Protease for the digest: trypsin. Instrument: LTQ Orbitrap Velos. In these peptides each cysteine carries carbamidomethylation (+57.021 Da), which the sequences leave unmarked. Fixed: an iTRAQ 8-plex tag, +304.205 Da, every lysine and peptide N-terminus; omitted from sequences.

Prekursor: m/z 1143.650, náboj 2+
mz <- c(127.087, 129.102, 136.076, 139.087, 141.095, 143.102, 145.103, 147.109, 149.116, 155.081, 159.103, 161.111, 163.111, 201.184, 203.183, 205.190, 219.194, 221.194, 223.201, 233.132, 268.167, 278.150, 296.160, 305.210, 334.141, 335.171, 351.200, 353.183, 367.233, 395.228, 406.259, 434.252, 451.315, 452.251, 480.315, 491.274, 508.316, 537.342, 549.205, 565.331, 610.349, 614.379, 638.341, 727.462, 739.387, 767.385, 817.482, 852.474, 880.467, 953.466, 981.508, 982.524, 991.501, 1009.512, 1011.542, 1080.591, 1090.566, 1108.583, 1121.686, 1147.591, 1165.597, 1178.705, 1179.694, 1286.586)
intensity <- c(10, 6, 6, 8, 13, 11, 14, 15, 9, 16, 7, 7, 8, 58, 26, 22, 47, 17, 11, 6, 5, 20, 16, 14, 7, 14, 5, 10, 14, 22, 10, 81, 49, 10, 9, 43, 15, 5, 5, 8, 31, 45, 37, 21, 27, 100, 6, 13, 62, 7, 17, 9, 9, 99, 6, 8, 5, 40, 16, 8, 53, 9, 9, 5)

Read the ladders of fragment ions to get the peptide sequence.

With m/z 1143.650 and charge 2+, the precursor has a neutral mass of 2285.285 Da.

y ladder as read from the C-terminus, with water plus a proton (19.018) as the base:
y1 451.315: +432.297 = K(+304.21)
y2 614.379: +163.064 = Y
y3 727.462: +113.083 = L/I
y? 1121.686: +394.224 = unidentified residues
y? 1178.705: +57.019 = G
Mass difference, last y ion to MH+: 1107.59 = unidentified residues

Here is the b series, read from the N-terminus and starting from a proton (1.007):
b1 434.252: +433.245 = E with the terminal +304.21
b2 491.274: +57.022 = G
b3 638.341: +147.067 = F
b4 767.385: +129.044 = E
b5 880.467: +113.082 = L/I
b6 1009.512: +129.045 = E
b7 1108.583: +99.071 = V
b8 1165.597: +57.014 = G

The steps fix EGFELEVG<394.224>LYK, where a mass stands for residues that they leave open. Any L could be I.

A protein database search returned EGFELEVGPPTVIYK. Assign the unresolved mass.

- PPTV: calculated 394.222, observed 394.224
Calculated mass 2285.277 Da; observed 2285.285 Da.

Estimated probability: 99%
Peak annotations: b4 at 767.39, b6 at 1009.51, b1 at 434.25, b5 at 880.47, b8 at 1165.60, y1 at 451.32, y2 at 614.38, b2 at 491.27, b7 at 1108.58, b3 at 638.34, a3 at 610.35, a4 at 739.39, internal-PPTV at 395.23, y3 at 727.46, internal-PPT-H2O at 278.15, a6 at 981.51, internal-GP at 155.08, internal-PPT at 296.16, y7 at 1121.69, cleaved tag at 305.21, a5 at 852.47, a1 at 406.26, internal-GPPT at 353.18, internal-GP-CO at 127.09, b6-H2O at 991.50, y8 at 1178.71, b8-H2O at 1147.59, internal-GFE at 334.14, immonium Y at 136.08, internal-VGPP at 351.20, b7-H2O at 1090.57